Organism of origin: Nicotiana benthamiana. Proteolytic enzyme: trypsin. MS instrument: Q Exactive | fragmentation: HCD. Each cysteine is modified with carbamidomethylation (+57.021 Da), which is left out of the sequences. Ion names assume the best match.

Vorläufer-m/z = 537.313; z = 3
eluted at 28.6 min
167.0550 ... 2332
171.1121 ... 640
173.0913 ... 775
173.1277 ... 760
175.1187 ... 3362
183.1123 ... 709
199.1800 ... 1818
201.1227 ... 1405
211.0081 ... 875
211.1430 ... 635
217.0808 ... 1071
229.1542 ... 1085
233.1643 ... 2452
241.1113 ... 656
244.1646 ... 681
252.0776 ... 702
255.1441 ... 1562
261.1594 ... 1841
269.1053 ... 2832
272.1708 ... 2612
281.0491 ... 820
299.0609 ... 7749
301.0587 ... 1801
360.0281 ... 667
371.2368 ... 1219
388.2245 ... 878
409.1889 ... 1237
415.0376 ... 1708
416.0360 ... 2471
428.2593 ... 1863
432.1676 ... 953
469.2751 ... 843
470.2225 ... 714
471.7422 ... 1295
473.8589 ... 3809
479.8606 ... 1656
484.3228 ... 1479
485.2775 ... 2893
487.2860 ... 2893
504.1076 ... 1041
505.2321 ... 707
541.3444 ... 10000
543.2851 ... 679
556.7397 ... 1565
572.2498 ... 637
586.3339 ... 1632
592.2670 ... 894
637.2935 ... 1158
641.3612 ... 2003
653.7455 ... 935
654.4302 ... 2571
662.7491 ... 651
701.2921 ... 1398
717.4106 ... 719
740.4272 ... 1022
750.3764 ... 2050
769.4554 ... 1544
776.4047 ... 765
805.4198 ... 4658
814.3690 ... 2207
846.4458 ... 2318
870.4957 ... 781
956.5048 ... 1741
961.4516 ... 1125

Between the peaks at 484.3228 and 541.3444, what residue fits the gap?
Measured gap 57.0216 versus residue mass 57.0215: a match to glycine (G).

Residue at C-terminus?
The residue is arginine (R).

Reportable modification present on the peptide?
Negative.

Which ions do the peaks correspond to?
175.12 = y1; 272.17 = y2; 371.24 = y3; 484.32 = y4; 541.34 = y5; 654.43 = y6; 769.46 = y7; 870.50 = y8; 487.29 = b5; 641.36 = b7; 740.43 = b8; 956.50 = b10; 255.14 = y2-17; 469.28 = b5-18; 470.22 = int PGVTD

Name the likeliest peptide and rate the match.
#1 GTTKVPGVTDLGLVPR, 0.99